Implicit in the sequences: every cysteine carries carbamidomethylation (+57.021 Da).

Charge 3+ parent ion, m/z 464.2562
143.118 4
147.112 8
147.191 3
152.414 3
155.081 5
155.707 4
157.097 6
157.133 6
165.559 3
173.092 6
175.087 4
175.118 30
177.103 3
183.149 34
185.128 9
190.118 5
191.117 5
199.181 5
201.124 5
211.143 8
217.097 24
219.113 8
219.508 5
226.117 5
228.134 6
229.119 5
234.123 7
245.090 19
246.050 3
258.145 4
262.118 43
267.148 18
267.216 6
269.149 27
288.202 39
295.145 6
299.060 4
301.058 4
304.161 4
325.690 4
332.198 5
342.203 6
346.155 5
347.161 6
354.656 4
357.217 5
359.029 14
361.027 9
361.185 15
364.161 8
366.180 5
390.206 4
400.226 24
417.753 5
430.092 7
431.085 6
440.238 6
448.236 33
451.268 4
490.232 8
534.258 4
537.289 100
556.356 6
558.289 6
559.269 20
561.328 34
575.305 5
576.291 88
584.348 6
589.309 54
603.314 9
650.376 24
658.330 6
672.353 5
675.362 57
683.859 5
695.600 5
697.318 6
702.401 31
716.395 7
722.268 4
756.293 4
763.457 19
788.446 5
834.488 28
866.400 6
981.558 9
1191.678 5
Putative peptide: FNVELIVQCIR - 0.99
Precursor mass error: +2.1 ppm
Bonds covered: 9 of 10
Protein's organism: Homo sapiens
Neutral mass: 1389.747 Da
Residues whose order the peaks leave open: F1-N2
Assignments: y1 = 175.118 | a2 = 234.123 | b2-NH3 = 245.090 | b2 = 262.118 | y2 = 288.202 | int VEL = 342.203 | b3 = 361.185 | y3 = 448.236 | y7^2 = 451.268 | b4 = 490.232 | y4-NH3 = 559.269 | y4 = 576.291 | b5 = 603.314 | y5-NH3 = 658.330 | y5 = 675.362 | b6 = 716.395 | y6 = 788.446

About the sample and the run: The biological source of the sample is Homo sapiens. Recorded for this sample: strain: NB4; material: cells; medium: RPMI-1640; method: label-free nanoLC-MS/MS, Q Exactive, Top10 HCD. The peptides result from digestion with trypsin. Fragment ions were generated by HCD.